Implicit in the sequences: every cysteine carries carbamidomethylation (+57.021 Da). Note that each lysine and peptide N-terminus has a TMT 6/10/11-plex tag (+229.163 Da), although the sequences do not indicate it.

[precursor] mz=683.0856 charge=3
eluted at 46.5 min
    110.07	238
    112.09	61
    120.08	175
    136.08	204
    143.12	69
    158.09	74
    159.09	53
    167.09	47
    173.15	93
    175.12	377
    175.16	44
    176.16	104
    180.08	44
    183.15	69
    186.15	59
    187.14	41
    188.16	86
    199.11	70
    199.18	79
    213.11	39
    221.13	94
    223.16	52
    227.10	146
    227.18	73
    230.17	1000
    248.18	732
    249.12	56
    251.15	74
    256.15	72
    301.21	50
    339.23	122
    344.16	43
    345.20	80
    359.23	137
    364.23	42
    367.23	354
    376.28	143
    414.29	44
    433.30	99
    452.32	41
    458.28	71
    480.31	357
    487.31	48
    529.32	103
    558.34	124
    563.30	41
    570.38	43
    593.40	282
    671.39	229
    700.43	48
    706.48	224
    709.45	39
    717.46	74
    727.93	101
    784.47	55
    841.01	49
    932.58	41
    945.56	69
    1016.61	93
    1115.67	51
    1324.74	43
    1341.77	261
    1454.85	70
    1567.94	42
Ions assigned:
- imm. H, 110.07
- imm. R-NH3, 112.09
- y1-NH3+, 158.09
- y1+, 175.12
- internal PE-CO, 199.11
- internal LI-CO, 199.18
- internal PE, 227.10
- internal LI, 227.18
- tag ion, 230.17
- a1+, 339.23
- y4++, 359.23
- b1+, 367.23
- a2+, 452.32
- b2+, 480.31
- y8++, 558.34
- b3+, 593.40
- y10++, 671.39
- y4-NH3+, 700.43
- b4+, 706.48
- y4+, 717.46
- y11++, 727.93
- y12++, 784.47
- y13++, 841.01
- b6+, 932.58
- y7+, 1016.61
- y8+, 1115.67
- y10-NH3+, 1324.74
- y10+, 1341.77
- y11+, 1454.85
- y12+, 1567.94
Putative peptide: HLILPEVGLEGQKR (prob. 99%)
Modifications: only the fixed ones
Elemental formula: C87[13C]8H161N23[15N]2O24
Theoretical neutral mass: 2046.2355 Da
Mass error: -0.3 ppm
Intensity explained: 61%
Bond coverage: 8 of 13
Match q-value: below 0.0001
Neutral mass: 2046.235 Da
Residues the ladder does not order: P5-E6, G8-E10, G11-K13

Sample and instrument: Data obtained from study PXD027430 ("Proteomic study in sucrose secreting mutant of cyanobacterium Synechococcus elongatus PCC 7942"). The sample analysed here came from Synechococcus elongatus PCC 7942 = FACHB-805. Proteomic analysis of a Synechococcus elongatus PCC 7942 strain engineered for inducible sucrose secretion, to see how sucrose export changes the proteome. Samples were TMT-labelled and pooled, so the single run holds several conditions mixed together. Conditions of this sample: strain: PCC 7942. Enzymatic digestion was performed using trypsin. MS/MS acquired on Q Exactive HF.